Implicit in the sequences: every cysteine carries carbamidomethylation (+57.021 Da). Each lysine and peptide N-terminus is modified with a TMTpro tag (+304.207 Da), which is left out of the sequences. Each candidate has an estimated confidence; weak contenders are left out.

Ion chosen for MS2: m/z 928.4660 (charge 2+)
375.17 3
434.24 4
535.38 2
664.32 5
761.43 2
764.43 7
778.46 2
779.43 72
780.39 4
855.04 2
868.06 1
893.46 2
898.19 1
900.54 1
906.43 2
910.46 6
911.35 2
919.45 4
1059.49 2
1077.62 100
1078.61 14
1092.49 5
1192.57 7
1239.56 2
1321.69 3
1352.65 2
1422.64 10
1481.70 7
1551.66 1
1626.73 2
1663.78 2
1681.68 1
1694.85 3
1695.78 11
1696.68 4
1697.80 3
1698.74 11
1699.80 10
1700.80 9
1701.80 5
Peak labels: 375.17 y3+ +SLR | 764.43 y6+ +FLE | 893.46 y7+ +E | 1077.62 y9+ +PS | 1192.57 y10+ +D | 1321.69 y11+ +E | 1422.64 y12+ +T | 434.24 b1+ +E | 535.38 b2+ +T | 664.32 b3+ +E | 779.43 b4+ +D | 1092.49 b7+ +PSE | 1239.56 b8+ +F | 1352.65 b9+ +L | 1481.70 b10+ +E | 761.43 b4-H2O+ | 1663.78 b12-H2O+ | 919.45 precursor-H2O++ | 780.39 b4+ 13C | 1078.61 y9+ 13C
Assignment: ETEDPSEFLESLR [0.99]
Calculated mass: 1854.9172 Da
Share of listed intensity explained: 76%
Backbone bonds with an ion: 9 of 12
From protein: GTP pyrophosphokinase (KY5_1297c, A0A291Q486)
Protein's organism: Streptomyces formicae
Neutral mass: 1854.917 Da

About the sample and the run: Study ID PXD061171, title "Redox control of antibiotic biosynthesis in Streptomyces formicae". Source organism: Streptomyces formicae. The sample: material: whole-cell biomass; medium: SFM agar; time: 5 days growth. The peptides result from digestion with trypsin. Setup: Orbitrap Eclipse, CID. Fragment m/z values are accurate only to about 0.5.